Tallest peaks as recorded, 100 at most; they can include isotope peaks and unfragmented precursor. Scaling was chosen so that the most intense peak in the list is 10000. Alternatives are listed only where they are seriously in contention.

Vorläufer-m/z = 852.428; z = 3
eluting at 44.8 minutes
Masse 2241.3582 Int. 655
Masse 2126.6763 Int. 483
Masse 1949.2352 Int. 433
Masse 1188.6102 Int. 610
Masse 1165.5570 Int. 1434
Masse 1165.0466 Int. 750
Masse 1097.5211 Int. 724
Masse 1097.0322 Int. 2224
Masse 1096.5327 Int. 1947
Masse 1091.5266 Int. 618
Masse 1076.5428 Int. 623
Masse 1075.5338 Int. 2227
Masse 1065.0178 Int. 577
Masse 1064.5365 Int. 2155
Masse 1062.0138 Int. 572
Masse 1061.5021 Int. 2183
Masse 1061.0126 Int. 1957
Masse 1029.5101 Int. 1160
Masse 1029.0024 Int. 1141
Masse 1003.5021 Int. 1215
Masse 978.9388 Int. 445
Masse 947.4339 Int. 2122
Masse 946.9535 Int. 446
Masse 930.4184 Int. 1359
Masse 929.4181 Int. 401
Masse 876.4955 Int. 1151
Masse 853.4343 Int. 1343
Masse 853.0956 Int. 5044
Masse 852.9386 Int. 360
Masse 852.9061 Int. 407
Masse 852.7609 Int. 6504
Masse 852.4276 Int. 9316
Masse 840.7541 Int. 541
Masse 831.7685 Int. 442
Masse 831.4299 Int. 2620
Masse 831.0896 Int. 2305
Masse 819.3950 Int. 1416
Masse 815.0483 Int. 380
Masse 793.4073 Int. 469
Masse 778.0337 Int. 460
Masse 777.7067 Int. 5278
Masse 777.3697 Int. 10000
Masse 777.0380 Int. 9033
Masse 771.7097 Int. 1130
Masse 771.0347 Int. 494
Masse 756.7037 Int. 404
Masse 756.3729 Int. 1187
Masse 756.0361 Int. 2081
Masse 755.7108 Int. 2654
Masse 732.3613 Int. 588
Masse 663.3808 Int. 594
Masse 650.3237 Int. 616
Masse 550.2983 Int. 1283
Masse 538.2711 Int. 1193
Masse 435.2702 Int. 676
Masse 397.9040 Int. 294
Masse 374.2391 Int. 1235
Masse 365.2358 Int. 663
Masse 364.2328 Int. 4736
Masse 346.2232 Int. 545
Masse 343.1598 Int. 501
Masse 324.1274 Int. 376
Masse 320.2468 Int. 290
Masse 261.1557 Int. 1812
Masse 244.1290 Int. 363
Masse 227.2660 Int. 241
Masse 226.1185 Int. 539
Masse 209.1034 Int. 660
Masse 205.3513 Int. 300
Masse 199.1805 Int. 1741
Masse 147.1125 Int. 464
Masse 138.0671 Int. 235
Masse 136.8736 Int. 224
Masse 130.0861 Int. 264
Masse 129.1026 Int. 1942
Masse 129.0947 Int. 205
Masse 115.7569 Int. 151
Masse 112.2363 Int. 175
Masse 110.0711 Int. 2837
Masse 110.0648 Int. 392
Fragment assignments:
y1 147.11
y2 261.16
y3 374.24
y6 732.36
y7 819.40
y8 947.43
y9 1075.53
y9++ 538.27
y10 1188.61
y16++ 946.95
y17++ 1003.50
y18++ 1061.01
y19++ 1096.53
y20++ 1165.05
y20+++ 777.04
b3 364.23
b4 435.27
b5 550.30
b6 663.38
b8 876.50
b19++ 1091.53
y1-H2O 129.10
y1-NH3 130.09
y2-NH3 244.13
y8-H2O 929.42
y8-NH3 930.42
y18-CH4SO++ 1029.00
b3-H2O 346.22
a2 199.18
p+++ 852.43
int(HA) 209.10
int(HAD) 324.13
int(DIN) 343.16
imm. H 110.07
b3 isotope 365.24
y20+++ isotope 777.37
y20+++ 2nd isotope 777.71
p+++ isotope 852.76
p+++ 2nd isotope 853.10
p+++ 3rd isotope 853.43
y18-CH4SO++ isotope 1029.51
y9 isotope 1076.54
y19++ isotope 1097.03
y20++ isotope 1165.56
Proposed peptide: LIHADINVM[Oxidation]ENTIKQSENDLNK
Est. probability: 99%
Modifications: oxidation on M9
Elemental formula: C107H179N31O39S
Intensity explained: 77%
Species: Homo sapiens
Residues the ladder does not order: N7-V8, M9-T12, E17-D19

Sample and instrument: Sample source (organism): Homo sapiens. The proteins underwent trypsin digestion. Spectra were acquired by HCD fragmentation.